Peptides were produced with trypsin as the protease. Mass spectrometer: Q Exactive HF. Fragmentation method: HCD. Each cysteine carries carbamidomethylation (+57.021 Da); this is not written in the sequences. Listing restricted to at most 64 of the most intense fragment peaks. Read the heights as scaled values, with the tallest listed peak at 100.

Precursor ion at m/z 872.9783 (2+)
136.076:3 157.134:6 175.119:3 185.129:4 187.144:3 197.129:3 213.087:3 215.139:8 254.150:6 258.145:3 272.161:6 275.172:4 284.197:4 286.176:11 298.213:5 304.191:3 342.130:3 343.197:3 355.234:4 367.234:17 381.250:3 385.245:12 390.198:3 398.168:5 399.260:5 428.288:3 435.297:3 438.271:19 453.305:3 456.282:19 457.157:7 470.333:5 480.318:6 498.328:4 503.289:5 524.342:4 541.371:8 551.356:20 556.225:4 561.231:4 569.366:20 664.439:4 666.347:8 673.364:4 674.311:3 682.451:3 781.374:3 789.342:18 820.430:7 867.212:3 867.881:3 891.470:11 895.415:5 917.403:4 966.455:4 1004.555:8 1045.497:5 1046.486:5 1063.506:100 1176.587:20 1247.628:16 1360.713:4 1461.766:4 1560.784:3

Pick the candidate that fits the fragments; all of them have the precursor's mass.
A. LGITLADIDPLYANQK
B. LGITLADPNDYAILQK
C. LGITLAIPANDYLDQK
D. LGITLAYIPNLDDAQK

Choice C (LGITLAIPANDYLDQK).

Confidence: confident
Ion assignments:
- 136.08: Y immonium
- 157.13: LA-CO internal
- 185.13: LA internal
- 187.14: IT-CO internal
- 197.13: IT-H2O internal
- 215.14: IT internal
- 254.15: GIT-H2O internal
- 258.15: y_2-NH3
- 272.16: GIT internal
- 275.17: y_2
- 284.20: b_3
- 286.18: TLA internal
- 298.21: LAI internal
- 367.23: b_4-H2O
- 385.25: b_4
- 390.20: y_3
- 398.17: PAND internal
- 399.26: ITLA internal
- 470.33: a_5
- 480.32: b_5-H2O
- 498.33: b_5
- 503.29: y_4
- 541.37: a_6
- 551.36: b_6-H2O
- 561.23: PANDY internal
- 569.37: b_6
- 664.44: b_7-H2O
- 666.35: y_5
- 674.31: PANDYL internal
- 682.45: b_7
- 781.37: y_6
- 895.42: y_7
- 966.46: y_8
- 1045.50: y_9-H2O
- 1046.49: y_9-NH3
- 1063.51: y_9
- 1176.59: y_10
- 1247.63: y_11
- 1360.71: y_12
- 1461.77: y_13